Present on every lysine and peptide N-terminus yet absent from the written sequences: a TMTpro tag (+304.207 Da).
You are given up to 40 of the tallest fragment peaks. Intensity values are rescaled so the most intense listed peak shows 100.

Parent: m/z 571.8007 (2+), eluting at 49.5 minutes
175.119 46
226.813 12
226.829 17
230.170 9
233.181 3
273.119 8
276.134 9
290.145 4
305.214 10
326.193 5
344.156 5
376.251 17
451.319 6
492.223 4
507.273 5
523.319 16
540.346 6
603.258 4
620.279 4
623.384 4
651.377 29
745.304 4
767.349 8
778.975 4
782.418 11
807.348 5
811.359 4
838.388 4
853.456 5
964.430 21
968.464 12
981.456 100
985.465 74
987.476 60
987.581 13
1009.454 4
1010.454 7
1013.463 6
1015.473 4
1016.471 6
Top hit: AFQMADR
Confidence: 99%
Theoretical neutral mass: 1141.5875 Da
Precursor error: -0.5 ppm
Share of listed intensity explained: 30%
Bonds covered: 6 of 6
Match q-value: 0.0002
Source protein: ABC transporter, ATP-binding protein (Bd3807, Q6MGW2)
Observed mass: 1141.587 Da
Order not fixed by the main ion series: none
Matched peaks: y1 175.119; y2-NH3 273.119; y2 290.145; cleaved tag 305.214; y3-NH3 344.156; b1 376.251; y4 492.223; b2 523.319; y5-NH3 603.258; y5 620.279; a3 623.384; b3 651.377; y6 767.349; b4 782.418; b5 853.456

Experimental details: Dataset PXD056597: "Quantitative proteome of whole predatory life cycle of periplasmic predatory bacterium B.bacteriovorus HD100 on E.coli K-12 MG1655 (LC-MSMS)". Sample from Bdellovibrio bacteriovorus HD100. Sample conditions: strain: HD100 and K-12 MG1655; material: cell pellet; genotype: wild type; medium: Ca/HEPES buffer. Enzyme: trypsin. Which instrument? Orbitrap Fusion Lumos.